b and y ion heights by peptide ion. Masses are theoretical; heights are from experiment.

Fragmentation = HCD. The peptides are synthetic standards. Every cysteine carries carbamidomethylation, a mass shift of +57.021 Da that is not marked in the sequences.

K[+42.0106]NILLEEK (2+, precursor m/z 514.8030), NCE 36
147.113 30 y1
276.155 51 y2
285.156 100 b2
398.240 56 b3
405.198 37 y3
511.324 10 b4
518.282 62 y4
624.408 2 b5
631.366 63 y5
744.450 45 y6
753.451 1 b6
858.493 40 y7

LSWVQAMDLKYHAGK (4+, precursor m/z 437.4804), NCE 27
147.113 22 y1
201.123 41 b2
204.134 16 y2
272.829 6 y7+++
275.171 17 y3
352.198 6 y6++
354.852 6 y9+++
387.203 15 b3
408.740 50 y7++
412.230 11 y4
454.240 5 y12+++
466.253 51 y8++
486.271 17 b4
516.266 6 y13+++
531.774 42 y9++
567.292 100 y10++
575.294 32 y5
631.322 60 y11++
680.856 100 y12++
685.367 6 b6
703.389 19 y6
816.473 11 y7
931.500 17 y8
1062.540 7 y9
1133.577 12 y10

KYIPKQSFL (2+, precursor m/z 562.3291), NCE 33
132.102 5 y1
279.170 11 y2
292.166 14 b2
405.250 37 b3
494.261 7 y4
496.782 1 b8++
502.302 2 b4
622.356 11 y5
719.409 100 y6
758.456 3 b6
832.493 31 y7
845.488 5 b7
992.556 2 b8
995.556 7 y8

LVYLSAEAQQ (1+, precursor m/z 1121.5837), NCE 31
147.076 11 y1
213.160 52 b2
275.135 17 y2
346.172 22 y3
376.223 100 b3
489.307 12 b4
546.252 18 y5
576.339 11 b5
647.376 15 b6
776.419 12 b7
847.456 15 b8

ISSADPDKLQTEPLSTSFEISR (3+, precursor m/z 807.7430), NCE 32
175.119 7 y1
201.123 30 b2
262.151 9 y2
288.155 4 b3
359.193 2 b4
375.235 12 y3
474.219 19 b5
504.278 10 y4
528.272 2 b10++
568.801 31 y10++
571.272 2 b6
578.796 3 b11++
643.317 2 b12++
651.346 19 y5
683.846 1 y12++
686.299 3 b7
691.844 2 b13++
738.378 27 y6
814.394 9 b8
839.426 31 y7
868.465 3 y15++
926.458 85 y8
927.478 49 b9
974.505 18 y17++
1023.997 1 b19++
1032.018 3 y18++
1039.542 21 y9
1055.537 8 b10
1067.537 4 y19++
1111.053 6 y20++
1136.595 100 y10
1154.569 10 y21++
1156.584 3 b11
1265.637 9 y11
1285.627 13 b12
1366.685 11 y12
1494.743 6 y13
1495.764 6 b14
1607.828 4 y14

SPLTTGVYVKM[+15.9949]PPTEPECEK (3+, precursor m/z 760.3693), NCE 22
185.092 14 b2
298.176 29 b3
399.224 29 b4
543.742 86 y9++
617.260 14 y10++
662.281 14 y5
681.307 14 y11++
812.373 29 y13++
890.418 71 y15++
940.942 71 y16++
989.424 14 y8
991.466 100 y17++
1046.588 14 b10
1048.008 29 y18++
1086.477 57 y9
1193.623 14 b11

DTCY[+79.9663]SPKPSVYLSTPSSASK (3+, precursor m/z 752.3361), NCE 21
217.082 22 b2
377.113 13 b3
439.235 6 y9++
520.767 13 y10++
576.299 54 y6
608.241 12 b10++
620.142 16 b4
662.343 19 y13++
677.346 26 y7
689.773 44 b11++
707.174 12 b5
764.378 100 y8
774.917 34 y15++
789.831 24 b13++
818.433 59 y16++
840.355 16 b14++
877.463 35 y9
939.948 85 y17++
1019.963 80 y18++
1040.526 14 y10
1215.475 14 b10
1378.538 6 b11

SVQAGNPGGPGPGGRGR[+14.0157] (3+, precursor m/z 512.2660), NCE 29
187.108 16 b2
315.166 11 b3
384.217 3 y8++
386.203 3 b4
412.728 4 y9++
441.239 7 y10++
489.765 73 y11++
546.786 10 y12++
575.297 62 y13++
610.816 88 y14++
674.845 100 y15++

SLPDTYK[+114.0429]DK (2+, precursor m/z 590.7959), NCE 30
147.113 5 y1
201.123 7 b2
262.140 2 y2
490.738 100 y7++
504.278 6 y3
547.280 2 y8++
667.341 5 y4
768.389 17 y5
883.416 16 y6
980.468 39 y7

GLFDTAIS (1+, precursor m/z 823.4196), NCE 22
171.113 1 b2
318.181 2 b3
391.219 3 y4
433.208 9 b4
506.246 4 y5
534.256 17 b5
605.293 100 b6
653.314 3 y6
718.377 100 b7

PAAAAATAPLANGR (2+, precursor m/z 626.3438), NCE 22
169.097 15 b2
232.140 2 y2
240.134 27 b3
311.171 38 b4
346.183 3 y3
382.208 46 b5
417.220 3 y4
453.246 47 b6
542.299 5 y12++
554.293 27 b7
625.330 38 b8
627.357 100 y6
698.394 46 y7
799.442 72 y8
870.479 66 y9
941.516 47 y10
1012.553 20 y11
1083.591 20 y12
1154.628 3 y13

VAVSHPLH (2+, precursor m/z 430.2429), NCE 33
156.077 73 y1
171.113 44 b2
252.140 8 y4++
269.161 10 y2
270.181 5 b3
295.656 14 y5++
345.190 11 y6++
366.214 100 y3
380.709 14 y7++
494.272 4 b5
503.272 11 y4
590.305 35 y5
689.373 33 y6
760.410 30 y7

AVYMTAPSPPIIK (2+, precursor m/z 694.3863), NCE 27
147.113 3 y1
171.113 8 b2
260.197 3 y2
334.176 29 b3
376.239 6 y7++
465.217 3 b4
470.334 2 y4
566.264 5 b5
567.386 26 y5
637.301 6 b6
654.419 4 y6
751.471 100 y7
822.508 30 y8
923.556 42 y9
1054.597 16 y10
1217.660 9 y11